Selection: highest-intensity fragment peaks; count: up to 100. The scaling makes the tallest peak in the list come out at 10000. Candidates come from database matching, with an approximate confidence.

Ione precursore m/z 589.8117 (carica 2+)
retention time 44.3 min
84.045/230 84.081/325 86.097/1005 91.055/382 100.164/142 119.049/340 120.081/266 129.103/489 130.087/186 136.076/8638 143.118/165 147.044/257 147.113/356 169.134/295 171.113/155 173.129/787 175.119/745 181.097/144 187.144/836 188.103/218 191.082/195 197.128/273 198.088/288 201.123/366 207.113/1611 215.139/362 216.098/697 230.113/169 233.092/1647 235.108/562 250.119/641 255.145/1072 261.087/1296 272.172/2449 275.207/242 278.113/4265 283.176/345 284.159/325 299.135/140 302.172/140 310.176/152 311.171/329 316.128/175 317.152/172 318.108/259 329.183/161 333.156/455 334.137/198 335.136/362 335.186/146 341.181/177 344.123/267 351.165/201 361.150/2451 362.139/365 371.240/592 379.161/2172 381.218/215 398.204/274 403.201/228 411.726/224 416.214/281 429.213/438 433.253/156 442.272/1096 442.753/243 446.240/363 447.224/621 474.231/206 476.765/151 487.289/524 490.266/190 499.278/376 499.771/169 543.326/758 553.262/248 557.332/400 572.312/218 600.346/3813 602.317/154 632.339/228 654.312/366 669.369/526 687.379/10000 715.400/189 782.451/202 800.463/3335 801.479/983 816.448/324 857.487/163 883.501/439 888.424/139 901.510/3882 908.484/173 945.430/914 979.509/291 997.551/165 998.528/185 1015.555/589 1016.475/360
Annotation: 175.119 [y1], 272.172 [y2], 371.240 [y3], 543.326 [y5], 600.346 [y6], 687.379 [y7], 800.463 [y8], 901.510 [y9], 1015.555 [y10], 278.113 [b2], 379.161 [b3], 255.145 [y2-NH3], 669.369 [y7-H2O], 335.186 [y7-H2O 2+], 782.451 [y8-H2O], 883.501 [y9-H2O], 997.551 [y10-H2O], 998.528 [y10-NH3], 499.278 [y10-H2O 2+], 499.771 [y10-NH3 2+], 261.087 [b2-NH3], 361.150 [b3-H2O], 474.231 [b4-H2O], 250.119 [a2], 351.165 [a3], 143.118 [int(AV-CO)], 169.134 [int(VP-CO)], 171.113 [int(AV)], 187.144 [int(TL-CO)], 188.103 [int(NT-CO)], 197.128 [int(VP)], 198.088 [int(NT-H2O)], 215.139 [int(TL)], 216.098 [int(NT)], 230.113 [int(GTA)], 284.159 [int(TLS-H2O)], 302.172 [int(TLS)], 311.171 [int(NTL-H2O)], 329.183 [int(NTL)], 416.214 [int(NTLS)], 86.097 [L/I immonium], 136.076 [Y immonium]
Best match: YNTLSGTAVPR
Est. probability: 0.99
Modified residues: none | Calculated monoisotopic mass: 1177.6091 Da | Precursor mass error: -0.2 ppm | Matched intensity: 72%
Probably co-isolated: SLYTIDPDKK (2+, m/z 590.32): 147.113 [y1], 201.123 [b2], 275.207 [y2], 487.289 [y4], 602.317 [y5], 715.400 [y6], 816.448 [y7], 979.509 [y8]

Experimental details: The analysed material came from Segatella baroniae B14. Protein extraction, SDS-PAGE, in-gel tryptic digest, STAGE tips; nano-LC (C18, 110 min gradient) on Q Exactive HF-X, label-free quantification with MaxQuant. The sample: strain: B14; material: cells; medium: M2-B. The sample was digested using trypsin. The technique used to fragment the peptides was HCD.